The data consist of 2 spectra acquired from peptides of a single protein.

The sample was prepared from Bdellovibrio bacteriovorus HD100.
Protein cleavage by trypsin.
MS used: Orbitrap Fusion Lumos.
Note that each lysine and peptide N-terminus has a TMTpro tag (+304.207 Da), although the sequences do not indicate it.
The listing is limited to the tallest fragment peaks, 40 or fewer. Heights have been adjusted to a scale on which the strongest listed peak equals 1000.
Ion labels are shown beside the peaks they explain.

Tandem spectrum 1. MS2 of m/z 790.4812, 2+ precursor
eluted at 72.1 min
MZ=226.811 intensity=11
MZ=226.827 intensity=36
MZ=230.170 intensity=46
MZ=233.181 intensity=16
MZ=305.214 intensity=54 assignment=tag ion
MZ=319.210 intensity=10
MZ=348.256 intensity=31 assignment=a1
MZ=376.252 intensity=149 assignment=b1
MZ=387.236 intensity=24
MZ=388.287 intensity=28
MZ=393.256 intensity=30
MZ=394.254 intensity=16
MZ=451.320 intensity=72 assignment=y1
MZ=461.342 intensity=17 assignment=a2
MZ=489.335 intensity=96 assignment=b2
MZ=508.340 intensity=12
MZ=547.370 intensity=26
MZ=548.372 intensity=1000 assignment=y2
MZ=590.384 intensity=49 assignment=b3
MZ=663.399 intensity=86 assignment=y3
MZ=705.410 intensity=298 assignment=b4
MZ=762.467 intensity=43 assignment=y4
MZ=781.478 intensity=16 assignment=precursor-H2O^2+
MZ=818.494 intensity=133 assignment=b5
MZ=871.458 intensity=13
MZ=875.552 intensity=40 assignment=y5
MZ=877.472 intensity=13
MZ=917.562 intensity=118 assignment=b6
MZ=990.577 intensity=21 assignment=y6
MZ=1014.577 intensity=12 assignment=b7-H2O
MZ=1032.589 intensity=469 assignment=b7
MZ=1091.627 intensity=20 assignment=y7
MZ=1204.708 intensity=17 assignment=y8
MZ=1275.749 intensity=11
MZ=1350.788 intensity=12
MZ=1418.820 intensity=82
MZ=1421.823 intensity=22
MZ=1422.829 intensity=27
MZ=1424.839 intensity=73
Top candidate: ALTDIVDPK
Assignment confidence: 0.99

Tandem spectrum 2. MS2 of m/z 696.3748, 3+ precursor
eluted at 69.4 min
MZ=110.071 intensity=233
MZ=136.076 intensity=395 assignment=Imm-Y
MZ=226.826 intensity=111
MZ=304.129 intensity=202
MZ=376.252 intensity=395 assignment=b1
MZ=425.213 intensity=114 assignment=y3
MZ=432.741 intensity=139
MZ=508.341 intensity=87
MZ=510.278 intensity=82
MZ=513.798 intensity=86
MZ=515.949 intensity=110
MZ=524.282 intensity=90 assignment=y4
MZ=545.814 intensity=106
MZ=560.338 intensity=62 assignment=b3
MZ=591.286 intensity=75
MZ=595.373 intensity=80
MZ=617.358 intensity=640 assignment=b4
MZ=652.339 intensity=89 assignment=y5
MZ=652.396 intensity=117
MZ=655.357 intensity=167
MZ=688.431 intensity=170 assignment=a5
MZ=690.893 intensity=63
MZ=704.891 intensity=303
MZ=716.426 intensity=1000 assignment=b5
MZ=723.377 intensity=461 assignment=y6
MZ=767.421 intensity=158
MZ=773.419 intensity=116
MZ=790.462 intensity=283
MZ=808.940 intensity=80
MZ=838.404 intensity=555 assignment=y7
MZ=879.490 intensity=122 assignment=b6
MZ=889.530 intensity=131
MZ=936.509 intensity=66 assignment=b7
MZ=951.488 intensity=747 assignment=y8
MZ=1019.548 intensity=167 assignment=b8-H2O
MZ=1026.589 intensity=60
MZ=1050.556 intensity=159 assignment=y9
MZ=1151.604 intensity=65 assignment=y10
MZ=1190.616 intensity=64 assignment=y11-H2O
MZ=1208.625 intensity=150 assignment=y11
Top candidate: APSGVYGTVIDAQVYSR
Assignment confidence: 0.99

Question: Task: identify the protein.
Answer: DNA-directed RNA polymerase subunit beta (rpoB, Q6MJ09).

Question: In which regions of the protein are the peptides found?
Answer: ALTDIVDPK (269-277), APSGVYGTVIDAQVYSR (942-958).

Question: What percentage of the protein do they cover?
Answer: Sequence coverage is 2% (26 of 1412 residues).